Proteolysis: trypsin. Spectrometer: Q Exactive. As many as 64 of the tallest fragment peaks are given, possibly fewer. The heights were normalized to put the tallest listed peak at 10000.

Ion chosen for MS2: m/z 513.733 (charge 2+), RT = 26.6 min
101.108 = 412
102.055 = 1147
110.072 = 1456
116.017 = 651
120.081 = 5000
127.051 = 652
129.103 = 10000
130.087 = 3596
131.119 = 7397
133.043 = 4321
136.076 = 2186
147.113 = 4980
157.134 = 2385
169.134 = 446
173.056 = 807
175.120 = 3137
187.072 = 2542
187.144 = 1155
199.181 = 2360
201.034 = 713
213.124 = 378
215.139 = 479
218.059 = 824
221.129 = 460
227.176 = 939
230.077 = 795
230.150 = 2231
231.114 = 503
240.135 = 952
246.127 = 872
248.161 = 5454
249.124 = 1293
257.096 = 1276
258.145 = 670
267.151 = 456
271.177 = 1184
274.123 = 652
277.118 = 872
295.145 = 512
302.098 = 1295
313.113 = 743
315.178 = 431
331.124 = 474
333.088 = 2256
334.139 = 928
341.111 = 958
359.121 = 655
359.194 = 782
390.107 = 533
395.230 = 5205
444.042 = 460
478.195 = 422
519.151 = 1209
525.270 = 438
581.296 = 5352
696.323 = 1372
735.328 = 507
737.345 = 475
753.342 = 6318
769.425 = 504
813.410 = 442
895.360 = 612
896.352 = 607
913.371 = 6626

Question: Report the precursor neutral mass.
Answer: A neutral mass of 1025.451 Da follows from (m/z − 1.00728) × 2.

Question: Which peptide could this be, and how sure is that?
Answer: IC[Carbamidomethyl]GDGEFTK
Confidence: 0.99

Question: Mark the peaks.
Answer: y1-H2O 129.10; y8 913.37; y7 753.34; y2 248.16; y5 581.30; y3 395.23; F immonium 120.08; y1 147.11; C(cam) immonium 133.04; y1-NH3 130.09; int GE 187.07; int C[Carbamidomethyl]GD 333.09; y2-H2O 230.15; y6 696.32; int DGE 302.10; int FT 249.12; E immonium 102.06; int GEF 334.14; int EF 277.12; a2 246.13; int C[Carbamidomethyl]G 218.06; int GD 173.06; int GDG 230.08; int GDGE 359.12; b2 274.12; y8-H2O 895.36; y8-NH3 896.35; int C[Carbamidomethyl]GDG 390.11; y7-H2O 735.33; int FT-H2O 231.11; int FT-CO 221.13; K immonium 101.11

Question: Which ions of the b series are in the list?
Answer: b2.

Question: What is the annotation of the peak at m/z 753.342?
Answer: m/z 753.342 is y7: the last 7 residues (GDGEFTK), charge 1+.

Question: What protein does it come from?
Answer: dTDP-4-amino-4,6-dideoxygalactose transaminase (rffA, A0AAE6ITN6, Treponema phagedenis), residues 26 to 34 (not unique: other genes encoding it, 1).